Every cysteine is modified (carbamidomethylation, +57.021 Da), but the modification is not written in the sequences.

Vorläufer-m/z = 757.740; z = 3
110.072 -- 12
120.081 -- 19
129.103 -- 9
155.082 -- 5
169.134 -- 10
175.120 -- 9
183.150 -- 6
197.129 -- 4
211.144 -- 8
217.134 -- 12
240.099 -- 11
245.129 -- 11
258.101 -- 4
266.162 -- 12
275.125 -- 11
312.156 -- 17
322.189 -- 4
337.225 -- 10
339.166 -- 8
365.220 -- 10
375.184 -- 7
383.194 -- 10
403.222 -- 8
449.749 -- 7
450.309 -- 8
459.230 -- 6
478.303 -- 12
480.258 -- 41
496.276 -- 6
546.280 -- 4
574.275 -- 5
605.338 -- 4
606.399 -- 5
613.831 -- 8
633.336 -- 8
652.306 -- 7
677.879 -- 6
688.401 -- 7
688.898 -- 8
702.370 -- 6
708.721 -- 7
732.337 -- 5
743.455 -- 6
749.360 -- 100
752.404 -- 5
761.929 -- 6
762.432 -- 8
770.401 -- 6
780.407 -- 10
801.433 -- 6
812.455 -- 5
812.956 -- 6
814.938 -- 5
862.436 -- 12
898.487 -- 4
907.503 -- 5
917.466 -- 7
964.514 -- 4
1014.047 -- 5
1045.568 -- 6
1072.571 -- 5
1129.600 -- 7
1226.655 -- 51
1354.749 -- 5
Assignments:
- 749.360: y(7)
- 1226.655: y(12)
- 480.258: y(4)
- 120.081: imm. F
- 312.156: int(PVD)
- 478.303: int(PGPLL)
- 110.072: imm. H
- 217.134: a(2)
- 266.162: int(HK)
- 862.436: y(8)
- 245.129: b(2)
- 275.125: int(HH)
- 365.220: int(PGPL)
- 169.134: int(PV-CO)
- 780.407: b(7)
- 383.194: int(PVDA)
- 175.120: y(1)
- 762.432: b(14)++ isotope
- 403.222: int(HHK)
- 633.336: int(PVDALH)
- 613.831: y(12)++
- 211.144: int(PL)
- 708.721: y(20)+++
- 652.306: y(6)
- 1129.600: y(11)
- 917.466: b(8)
- 375.184: y(7)++
- 677.879: y(13)++
- 1045.568: b(9)
- 183.150: int(PL-CO)
- 761.929: b(14)++
- 459.230: b(4)
- 496.276: int(PVDAL)
- 814.938: y(15)++
- 1014.047: y(19)++
- 155.082: int(PG)
- 732.337: y(7)-NH3
- 1354.749: y(13)
- 964.514: y(18)++
- 898.487: y(17)-NH3++
- 322.189: y(2)
- 197.129: int(PV)
Matches:
1. FPVDALHHKPGPLLPGDSAFR	firm
Monoisotopic mass: 2270.1960 Da | Organism: Homo sapiens | Measured neutral mass: 2270.198 Da | Residues whose order the peaks leave open: A5-L6, G11-L13, G16-D17, S18-A19

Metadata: The sample analysed here came from Homo sapiens. Dissociation method: HCD.